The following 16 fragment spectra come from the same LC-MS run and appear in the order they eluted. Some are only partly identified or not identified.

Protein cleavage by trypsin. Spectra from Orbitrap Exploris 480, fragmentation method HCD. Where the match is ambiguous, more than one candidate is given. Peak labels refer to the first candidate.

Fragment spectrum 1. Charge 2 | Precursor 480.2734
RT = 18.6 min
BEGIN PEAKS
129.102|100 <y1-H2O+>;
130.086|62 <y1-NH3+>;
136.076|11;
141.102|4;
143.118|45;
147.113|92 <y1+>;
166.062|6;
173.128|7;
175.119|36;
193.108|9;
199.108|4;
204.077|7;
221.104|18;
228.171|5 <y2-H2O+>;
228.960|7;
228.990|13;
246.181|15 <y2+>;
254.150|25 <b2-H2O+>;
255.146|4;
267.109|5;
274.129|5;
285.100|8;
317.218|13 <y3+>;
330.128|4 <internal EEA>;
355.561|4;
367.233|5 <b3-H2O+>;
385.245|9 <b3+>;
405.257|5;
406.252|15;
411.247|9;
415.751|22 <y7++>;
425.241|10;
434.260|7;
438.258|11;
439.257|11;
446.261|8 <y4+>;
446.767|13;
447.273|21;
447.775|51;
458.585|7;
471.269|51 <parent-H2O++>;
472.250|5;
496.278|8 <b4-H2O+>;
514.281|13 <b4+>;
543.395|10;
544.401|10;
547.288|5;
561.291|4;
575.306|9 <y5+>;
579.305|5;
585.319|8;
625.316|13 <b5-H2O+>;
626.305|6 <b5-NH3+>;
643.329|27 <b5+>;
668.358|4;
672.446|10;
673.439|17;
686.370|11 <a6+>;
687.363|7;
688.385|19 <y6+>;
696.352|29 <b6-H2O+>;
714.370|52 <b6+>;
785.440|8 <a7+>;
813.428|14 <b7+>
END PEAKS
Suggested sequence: EK[+14.0157]IEEAVK
Conf.: probable
Also possible: n/a
Mods: methylation on K2
Observed mass: 958.532 Da

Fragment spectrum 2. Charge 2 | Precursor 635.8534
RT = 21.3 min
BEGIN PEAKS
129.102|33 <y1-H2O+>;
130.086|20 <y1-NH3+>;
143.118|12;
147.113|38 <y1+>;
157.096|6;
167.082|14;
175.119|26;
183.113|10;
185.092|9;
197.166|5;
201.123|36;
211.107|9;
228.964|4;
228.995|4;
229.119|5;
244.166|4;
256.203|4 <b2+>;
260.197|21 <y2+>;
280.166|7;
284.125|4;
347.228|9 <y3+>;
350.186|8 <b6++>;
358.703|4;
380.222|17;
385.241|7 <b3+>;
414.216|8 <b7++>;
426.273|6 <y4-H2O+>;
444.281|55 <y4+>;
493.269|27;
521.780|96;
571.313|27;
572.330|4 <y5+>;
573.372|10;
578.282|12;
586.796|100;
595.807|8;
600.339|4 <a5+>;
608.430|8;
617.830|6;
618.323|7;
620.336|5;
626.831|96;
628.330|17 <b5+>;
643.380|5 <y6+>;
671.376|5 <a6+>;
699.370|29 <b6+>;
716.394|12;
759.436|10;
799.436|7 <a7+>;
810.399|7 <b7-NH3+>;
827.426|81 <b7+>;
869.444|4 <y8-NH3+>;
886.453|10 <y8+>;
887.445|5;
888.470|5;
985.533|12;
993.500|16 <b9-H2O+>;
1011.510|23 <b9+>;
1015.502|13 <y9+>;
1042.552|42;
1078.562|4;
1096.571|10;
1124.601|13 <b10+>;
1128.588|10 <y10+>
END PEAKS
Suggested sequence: K[+14.0157]LENEAQPSLK
Conf.: probable
Also possible: n/a
Mods: methylation on K1
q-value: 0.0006
Observed mass: 1269.692 Da

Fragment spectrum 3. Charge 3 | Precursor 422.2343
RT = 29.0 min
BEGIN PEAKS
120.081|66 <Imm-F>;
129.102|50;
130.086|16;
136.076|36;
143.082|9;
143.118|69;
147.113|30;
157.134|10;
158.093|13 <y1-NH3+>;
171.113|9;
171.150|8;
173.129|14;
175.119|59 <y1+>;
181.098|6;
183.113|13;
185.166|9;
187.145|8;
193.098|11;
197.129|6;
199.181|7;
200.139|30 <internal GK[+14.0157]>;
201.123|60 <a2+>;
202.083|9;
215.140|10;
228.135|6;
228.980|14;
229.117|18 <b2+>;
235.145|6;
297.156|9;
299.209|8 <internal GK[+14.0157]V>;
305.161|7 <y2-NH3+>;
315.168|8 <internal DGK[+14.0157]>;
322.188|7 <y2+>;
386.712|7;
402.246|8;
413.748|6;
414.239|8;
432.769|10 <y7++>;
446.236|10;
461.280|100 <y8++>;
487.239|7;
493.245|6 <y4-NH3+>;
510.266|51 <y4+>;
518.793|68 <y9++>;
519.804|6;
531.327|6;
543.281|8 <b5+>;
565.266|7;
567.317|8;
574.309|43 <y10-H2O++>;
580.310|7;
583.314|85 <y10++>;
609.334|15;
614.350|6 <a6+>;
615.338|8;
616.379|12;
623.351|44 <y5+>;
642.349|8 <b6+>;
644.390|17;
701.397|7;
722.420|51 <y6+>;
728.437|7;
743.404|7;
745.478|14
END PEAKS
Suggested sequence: VEDGK[+14.0157]VISTFR
Conf.: probable
Also possible: n/a
Mods: methylation on K5
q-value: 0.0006
Observed mass: 1263.681 Da

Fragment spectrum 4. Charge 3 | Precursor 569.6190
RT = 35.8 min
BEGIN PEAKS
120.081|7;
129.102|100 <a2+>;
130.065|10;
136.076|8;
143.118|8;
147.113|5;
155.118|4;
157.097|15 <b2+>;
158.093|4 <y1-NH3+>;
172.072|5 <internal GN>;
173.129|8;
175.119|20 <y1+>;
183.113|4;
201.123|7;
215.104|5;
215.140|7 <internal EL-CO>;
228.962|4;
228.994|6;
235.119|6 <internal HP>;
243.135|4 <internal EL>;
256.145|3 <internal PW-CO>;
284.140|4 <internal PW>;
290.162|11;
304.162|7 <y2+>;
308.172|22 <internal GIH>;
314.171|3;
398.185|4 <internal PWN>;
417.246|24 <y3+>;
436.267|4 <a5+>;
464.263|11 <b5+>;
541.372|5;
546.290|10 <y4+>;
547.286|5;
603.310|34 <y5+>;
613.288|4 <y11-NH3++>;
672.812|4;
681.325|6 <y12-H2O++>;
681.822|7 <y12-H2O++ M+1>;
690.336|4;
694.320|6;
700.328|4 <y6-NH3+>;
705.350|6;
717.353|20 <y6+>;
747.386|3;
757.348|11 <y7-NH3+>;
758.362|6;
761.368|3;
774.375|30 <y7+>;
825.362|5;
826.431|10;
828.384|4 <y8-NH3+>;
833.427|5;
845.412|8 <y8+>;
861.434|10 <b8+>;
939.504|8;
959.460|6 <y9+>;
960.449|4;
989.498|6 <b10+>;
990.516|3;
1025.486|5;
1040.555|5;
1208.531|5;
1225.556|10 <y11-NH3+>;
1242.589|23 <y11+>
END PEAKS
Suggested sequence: GVGIHPWNAGNGELER as its M+1 isotope
Conf.: secure
Also possible: n/a
Mods: none
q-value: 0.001
Observed mass: 1705.835 Da (M+1 peak)

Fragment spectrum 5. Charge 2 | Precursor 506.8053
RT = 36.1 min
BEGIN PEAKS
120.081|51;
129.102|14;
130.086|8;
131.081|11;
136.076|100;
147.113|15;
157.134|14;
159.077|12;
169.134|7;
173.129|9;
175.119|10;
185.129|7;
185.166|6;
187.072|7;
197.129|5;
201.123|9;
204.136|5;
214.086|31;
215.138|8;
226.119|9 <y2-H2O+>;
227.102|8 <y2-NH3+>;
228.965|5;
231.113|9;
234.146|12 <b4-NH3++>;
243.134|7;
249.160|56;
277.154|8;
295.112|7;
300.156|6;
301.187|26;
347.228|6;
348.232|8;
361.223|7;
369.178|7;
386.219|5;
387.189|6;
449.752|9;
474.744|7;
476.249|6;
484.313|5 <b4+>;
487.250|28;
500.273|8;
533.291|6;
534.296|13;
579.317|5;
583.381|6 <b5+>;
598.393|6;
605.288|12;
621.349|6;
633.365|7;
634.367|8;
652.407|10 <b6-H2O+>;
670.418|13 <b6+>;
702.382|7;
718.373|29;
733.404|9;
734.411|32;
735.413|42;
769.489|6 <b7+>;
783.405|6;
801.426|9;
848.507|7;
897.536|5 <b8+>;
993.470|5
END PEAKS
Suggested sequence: KVLE[+14.0157]VSVQP
Conf.: outside chance
Also possible: n/a
Observed mass: 1011.596 Da

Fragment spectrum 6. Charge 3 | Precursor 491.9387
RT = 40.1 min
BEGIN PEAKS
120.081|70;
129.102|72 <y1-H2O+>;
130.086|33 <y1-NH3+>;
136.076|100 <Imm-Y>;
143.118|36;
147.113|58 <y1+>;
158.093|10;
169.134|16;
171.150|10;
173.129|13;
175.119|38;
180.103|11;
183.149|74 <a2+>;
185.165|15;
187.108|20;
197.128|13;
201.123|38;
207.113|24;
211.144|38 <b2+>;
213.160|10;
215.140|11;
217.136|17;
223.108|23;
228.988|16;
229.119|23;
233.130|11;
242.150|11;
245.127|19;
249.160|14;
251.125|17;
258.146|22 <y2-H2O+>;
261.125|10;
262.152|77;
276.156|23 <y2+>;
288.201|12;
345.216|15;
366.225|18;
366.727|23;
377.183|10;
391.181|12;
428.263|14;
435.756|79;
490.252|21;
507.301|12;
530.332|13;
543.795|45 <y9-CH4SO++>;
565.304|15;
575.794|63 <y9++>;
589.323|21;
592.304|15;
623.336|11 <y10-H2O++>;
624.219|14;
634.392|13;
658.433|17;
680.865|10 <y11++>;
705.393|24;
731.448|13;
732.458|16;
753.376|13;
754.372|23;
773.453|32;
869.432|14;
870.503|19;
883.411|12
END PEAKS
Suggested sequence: IPLPLK[+14.0157]PDM[+15.9949]YEK
Conf.: outside chance
Also possible: IPLPLKPD[+14.0157]M[+15.9949]YEK [outside chance]
The site of the modification is ambiguous.
Observed mass: 1472.794 Da

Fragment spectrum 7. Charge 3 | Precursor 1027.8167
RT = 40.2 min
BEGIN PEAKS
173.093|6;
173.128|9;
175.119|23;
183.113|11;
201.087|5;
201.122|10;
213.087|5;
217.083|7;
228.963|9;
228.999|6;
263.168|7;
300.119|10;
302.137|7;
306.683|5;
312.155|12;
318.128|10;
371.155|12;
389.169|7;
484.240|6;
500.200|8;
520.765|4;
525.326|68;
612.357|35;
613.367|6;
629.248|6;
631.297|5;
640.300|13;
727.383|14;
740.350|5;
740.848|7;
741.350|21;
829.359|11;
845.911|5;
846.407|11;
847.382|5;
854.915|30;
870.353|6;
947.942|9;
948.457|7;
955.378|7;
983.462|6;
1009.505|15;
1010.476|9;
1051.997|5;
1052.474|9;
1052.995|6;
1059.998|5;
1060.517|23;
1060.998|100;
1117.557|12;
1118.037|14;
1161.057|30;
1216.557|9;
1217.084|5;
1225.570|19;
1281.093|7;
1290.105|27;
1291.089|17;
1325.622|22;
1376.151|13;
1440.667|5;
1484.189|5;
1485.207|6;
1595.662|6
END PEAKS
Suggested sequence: no confident match
Observed mass: 3080.428 Da

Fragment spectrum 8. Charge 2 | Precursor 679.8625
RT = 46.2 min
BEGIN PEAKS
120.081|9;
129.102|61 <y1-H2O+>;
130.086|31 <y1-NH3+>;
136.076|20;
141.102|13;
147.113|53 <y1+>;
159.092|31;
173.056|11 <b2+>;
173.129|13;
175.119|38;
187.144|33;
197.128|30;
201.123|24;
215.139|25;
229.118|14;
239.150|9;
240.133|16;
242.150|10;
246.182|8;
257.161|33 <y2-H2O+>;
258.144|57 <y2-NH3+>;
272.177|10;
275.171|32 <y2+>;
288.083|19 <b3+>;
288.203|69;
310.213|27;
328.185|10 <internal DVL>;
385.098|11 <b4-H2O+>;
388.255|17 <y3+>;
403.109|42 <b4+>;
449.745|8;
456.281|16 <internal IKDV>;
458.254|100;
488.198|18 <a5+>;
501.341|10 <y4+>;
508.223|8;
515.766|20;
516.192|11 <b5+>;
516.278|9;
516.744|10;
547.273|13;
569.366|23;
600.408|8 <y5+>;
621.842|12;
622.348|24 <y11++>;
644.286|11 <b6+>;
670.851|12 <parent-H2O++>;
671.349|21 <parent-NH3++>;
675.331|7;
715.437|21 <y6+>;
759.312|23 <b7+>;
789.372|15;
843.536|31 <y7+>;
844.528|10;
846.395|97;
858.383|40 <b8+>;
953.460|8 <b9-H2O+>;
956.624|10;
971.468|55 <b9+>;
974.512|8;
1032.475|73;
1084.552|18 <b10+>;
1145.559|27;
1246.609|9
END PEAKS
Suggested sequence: N[+0.9840]GDDIKDVLIQK
Conf.: secure
Also possible: n/a
Mods: deamidation on N1
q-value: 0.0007
Observed mass: 1357.710 Da

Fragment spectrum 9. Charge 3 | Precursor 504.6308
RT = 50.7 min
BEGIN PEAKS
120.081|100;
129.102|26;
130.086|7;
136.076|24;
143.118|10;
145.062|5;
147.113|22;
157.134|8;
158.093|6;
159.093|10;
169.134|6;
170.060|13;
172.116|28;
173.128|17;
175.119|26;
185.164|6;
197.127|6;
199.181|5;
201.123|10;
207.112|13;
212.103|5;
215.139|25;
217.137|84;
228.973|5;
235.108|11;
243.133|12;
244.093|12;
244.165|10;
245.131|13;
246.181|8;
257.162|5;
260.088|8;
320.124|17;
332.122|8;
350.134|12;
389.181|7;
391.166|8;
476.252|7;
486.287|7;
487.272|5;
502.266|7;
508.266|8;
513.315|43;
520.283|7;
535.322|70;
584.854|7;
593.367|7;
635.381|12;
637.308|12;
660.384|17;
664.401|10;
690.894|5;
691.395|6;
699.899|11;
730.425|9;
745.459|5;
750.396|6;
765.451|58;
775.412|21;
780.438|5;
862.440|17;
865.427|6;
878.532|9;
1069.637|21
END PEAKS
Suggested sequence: unassigned
Observed mass: 1510.871 Da

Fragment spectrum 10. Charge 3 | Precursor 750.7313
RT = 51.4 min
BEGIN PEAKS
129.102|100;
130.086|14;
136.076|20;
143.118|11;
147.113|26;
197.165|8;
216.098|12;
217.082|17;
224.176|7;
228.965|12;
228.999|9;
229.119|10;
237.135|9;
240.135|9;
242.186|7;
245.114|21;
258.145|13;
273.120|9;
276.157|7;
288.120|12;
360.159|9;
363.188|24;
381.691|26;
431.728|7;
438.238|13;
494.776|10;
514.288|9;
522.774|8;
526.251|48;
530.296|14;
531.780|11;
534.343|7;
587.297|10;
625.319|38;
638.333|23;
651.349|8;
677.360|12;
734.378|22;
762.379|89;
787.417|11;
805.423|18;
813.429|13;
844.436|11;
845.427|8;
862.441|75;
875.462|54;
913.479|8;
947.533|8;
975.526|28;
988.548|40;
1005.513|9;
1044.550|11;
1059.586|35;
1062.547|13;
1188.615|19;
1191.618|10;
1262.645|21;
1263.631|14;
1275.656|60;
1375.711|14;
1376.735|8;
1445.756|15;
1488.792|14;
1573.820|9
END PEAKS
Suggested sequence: no confident match
Observed mass: 2249.172 Da

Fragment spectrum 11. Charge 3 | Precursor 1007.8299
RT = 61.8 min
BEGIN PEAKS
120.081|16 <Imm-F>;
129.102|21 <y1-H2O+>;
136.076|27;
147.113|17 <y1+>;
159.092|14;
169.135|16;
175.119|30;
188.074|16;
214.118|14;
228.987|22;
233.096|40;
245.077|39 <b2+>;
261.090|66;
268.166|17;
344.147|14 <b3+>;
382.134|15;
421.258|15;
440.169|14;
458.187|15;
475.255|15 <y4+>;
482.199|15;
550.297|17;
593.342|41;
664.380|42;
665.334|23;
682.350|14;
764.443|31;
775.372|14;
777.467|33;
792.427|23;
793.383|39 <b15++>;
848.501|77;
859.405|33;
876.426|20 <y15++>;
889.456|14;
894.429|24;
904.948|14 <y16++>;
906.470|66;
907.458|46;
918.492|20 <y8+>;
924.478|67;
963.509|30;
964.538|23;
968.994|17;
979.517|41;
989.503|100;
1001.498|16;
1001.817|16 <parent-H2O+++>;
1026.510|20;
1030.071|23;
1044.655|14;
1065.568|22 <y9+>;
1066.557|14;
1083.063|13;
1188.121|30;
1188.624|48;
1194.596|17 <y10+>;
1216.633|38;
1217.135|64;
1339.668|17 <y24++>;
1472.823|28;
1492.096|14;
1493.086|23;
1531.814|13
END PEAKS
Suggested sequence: EDVSMGPIIDRGTVDELEFSVK[+14.0157]DAQEK
Conf.: outside chance
Also possible: EDVSMGPIIDRGTVDELEFSVKD[+14.0157]AQEK [outside chance]
The site of the modification is ambiguous.
Observed mass: 3020.468 Da

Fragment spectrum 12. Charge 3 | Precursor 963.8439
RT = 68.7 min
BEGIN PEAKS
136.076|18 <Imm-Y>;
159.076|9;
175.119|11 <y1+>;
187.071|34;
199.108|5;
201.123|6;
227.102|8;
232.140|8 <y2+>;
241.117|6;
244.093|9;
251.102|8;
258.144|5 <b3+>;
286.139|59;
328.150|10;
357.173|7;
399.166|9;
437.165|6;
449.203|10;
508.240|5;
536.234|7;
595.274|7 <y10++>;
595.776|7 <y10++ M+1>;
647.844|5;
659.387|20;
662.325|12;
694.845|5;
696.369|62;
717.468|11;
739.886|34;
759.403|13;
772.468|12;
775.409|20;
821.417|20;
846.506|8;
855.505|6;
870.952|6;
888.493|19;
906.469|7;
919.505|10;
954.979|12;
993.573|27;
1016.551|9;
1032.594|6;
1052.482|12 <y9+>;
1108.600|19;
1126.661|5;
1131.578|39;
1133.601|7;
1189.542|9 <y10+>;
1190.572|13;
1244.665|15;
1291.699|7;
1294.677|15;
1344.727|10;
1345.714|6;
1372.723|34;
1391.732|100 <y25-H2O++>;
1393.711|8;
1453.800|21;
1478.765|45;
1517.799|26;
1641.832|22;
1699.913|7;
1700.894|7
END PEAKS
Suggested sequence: SGLILLDRAPYTSVLVHGFMLDEQGR as its M+2 isotope
Conf.: uncertain
Also possible: n/a
Observed mass: 2888.510 Da (M+2 peak)

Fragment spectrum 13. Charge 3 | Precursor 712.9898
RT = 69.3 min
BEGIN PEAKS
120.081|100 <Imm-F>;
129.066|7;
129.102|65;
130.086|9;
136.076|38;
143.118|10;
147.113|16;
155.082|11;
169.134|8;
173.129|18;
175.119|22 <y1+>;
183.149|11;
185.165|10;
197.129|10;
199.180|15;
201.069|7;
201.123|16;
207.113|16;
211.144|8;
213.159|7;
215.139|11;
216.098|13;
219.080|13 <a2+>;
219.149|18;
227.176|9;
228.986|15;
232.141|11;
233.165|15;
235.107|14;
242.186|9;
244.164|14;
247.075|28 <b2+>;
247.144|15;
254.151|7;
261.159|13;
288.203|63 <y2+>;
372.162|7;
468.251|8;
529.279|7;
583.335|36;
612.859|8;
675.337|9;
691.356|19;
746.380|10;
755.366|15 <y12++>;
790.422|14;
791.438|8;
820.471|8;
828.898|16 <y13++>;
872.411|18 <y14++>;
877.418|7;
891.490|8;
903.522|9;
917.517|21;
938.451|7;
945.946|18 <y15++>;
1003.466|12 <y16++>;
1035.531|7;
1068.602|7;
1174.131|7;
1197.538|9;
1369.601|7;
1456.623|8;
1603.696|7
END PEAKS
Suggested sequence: MDFSFSEEESLFREN[+0.9840]LR
Conf.: probable
Also possible: n/a
Mods: deamidation on N15
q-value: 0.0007
Observed mass: 2135.948 Da

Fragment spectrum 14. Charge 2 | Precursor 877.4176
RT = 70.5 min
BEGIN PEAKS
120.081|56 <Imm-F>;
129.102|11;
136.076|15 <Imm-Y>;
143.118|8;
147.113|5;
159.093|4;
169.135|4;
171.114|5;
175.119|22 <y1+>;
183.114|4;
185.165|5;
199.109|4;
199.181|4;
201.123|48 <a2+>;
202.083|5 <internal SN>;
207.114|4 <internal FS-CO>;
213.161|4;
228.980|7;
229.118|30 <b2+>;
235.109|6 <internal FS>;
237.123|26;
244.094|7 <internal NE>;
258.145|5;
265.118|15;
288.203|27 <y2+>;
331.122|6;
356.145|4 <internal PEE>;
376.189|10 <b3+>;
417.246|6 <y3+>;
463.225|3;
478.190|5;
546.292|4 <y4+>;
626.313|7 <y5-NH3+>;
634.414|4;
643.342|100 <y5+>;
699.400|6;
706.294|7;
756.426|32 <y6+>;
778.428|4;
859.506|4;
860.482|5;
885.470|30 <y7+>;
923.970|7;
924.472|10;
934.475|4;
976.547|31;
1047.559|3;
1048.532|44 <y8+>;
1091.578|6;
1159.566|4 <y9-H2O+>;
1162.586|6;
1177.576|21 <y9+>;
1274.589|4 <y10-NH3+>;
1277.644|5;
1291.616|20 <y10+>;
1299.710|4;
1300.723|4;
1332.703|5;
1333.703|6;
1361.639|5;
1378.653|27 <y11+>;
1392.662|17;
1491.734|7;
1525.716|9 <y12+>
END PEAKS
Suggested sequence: DIFSNEYQ[+0.9840]IPEELR
Conf.: secure
Also possible: n/a
Mods: deamidation on Q8
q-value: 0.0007
Observed mass: 1752.821 Da

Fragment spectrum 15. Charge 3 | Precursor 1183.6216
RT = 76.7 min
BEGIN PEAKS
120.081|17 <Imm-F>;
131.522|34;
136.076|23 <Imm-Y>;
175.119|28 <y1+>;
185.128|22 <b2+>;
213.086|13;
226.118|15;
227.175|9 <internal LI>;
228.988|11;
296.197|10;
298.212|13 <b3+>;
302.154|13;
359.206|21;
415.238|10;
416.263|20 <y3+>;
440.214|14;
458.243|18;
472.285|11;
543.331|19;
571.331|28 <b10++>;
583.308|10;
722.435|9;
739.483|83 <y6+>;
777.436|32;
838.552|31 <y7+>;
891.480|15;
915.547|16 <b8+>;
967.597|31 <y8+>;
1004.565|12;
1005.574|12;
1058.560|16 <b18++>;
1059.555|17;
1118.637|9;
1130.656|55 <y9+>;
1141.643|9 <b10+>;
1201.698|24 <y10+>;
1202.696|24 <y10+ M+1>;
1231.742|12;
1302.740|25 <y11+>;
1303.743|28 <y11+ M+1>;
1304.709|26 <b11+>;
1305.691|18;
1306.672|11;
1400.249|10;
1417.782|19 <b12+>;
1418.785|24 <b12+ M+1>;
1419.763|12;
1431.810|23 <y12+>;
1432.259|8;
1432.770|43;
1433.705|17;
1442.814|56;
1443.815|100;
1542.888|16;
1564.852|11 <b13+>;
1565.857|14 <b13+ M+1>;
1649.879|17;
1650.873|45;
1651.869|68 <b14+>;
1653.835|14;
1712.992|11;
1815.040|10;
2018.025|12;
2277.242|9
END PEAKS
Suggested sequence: IALFTNVRPEYIFSSYDVETAYEVPLILQR as its M+2 isotope
Conf.: secure
Also possible: n/a
Mods: none
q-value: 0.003
Observed mass: 3547.843 Da (M+2 peak)

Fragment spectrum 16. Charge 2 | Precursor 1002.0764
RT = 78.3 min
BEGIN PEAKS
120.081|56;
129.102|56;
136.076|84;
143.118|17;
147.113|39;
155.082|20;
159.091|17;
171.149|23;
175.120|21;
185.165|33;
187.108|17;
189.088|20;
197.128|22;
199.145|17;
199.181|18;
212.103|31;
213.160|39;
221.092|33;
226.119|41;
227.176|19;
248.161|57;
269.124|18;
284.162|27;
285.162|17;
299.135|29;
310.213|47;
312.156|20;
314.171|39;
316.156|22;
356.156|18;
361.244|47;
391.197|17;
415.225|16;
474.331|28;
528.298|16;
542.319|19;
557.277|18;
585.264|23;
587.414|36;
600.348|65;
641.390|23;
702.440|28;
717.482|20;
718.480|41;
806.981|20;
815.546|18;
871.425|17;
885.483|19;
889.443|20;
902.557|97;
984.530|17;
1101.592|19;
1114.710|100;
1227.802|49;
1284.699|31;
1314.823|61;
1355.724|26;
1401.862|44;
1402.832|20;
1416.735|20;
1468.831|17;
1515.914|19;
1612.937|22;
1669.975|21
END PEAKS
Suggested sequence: not identified
Observed mass: 2002.138 Da